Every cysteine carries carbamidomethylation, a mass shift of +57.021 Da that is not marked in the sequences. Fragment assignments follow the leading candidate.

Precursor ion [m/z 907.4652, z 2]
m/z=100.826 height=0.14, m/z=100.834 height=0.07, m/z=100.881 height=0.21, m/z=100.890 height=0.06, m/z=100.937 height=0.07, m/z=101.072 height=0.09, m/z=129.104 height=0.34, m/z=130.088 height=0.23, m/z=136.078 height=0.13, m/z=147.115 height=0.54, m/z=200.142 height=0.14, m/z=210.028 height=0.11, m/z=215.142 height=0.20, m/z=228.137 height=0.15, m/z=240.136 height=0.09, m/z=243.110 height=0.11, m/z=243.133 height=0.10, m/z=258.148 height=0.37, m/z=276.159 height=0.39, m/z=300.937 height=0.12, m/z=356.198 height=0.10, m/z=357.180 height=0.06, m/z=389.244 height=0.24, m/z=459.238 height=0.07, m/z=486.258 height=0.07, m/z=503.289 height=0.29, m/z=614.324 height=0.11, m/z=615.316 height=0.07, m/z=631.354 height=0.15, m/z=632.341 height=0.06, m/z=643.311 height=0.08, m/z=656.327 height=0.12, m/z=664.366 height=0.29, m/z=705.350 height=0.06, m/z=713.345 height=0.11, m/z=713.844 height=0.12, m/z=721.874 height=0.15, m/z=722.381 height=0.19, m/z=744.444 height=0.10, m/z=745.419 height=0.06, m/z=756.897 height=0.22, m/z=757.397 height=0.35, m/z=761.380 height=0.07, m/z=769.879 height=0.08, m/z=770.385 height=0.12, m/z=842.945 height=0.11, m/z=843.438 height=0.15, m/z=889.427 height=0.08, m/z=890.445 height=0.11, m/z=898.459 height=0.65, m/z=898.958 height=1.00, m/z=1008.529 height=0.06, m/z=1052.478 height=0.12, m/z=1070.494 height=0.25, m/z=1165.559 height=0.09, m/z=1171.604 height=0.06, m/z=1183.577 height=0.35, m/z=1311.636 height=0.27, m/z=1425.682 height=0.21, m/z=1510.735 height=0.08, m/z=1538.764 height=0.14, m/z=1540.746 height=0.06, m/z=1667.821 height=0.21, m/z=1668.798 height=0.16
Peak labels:
immonium Q	101.07
y1-H2O	129.10
y1-NH3	130.09
immonium Y	136.08
y1	147.12
int NL-CO	200.14
a2	215.14
int NL	228.14
int QN	243.11
b2	243.13
y2-H2O	258.15
y2	276.16
int LQN	356.20
int NLE	357.18
y3	389.24
y4-NH3	486.26
y4	503.29
y5-NH3	614.32
a5	615.32
y5	631.35
b5	643.31
b10²⁺	656.33
y10²⁺	664.37
b11²⁺	713.35
b11²⁺ M+1	713.84
y11²⁺	721.87
y11²⁺ M+1	722.38
y6	744.44
b12-NH3²⁺	761.38
b12²⁺	769.88
b12²⁺ M+1	770.39
y13²⁺	842.95
b7-H2O	889.43
precursor-H2O²⁺	898.46
precursor-NH3²⁺	898.96
b8-H2O	1052.48
b8	1070.49
b9-H2O	1165.56
y9	1171.60
b9	1183.58
b10	1311.64
b11	1425.68
b12	1538.76
b13	1667.82
Possible sequences:
1) EIEDRYTYLQNLEK, 99%
Error: +14.6 ppm
Bonds covered: 11 of 13
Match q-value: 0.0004
Precursor neutral mass: 1812.916 Da
Order not shown by the fragments: Y6-Y8

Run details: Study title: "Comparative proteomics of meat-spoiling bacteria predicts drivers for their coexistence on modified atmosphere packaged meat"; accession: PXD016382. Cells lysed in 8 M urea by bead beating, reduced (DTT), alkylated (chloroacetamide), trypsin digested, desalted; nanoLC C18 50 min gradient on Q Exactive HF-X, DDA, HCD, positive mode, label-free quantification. The sample: material: bacterial cells; medium: meat simulation medium; time: exponential growth phase. Peptides were produced with trypsin as the protease. The mass spectrometer used was Q Exactive HF-X, with HCD as the fragmentation method.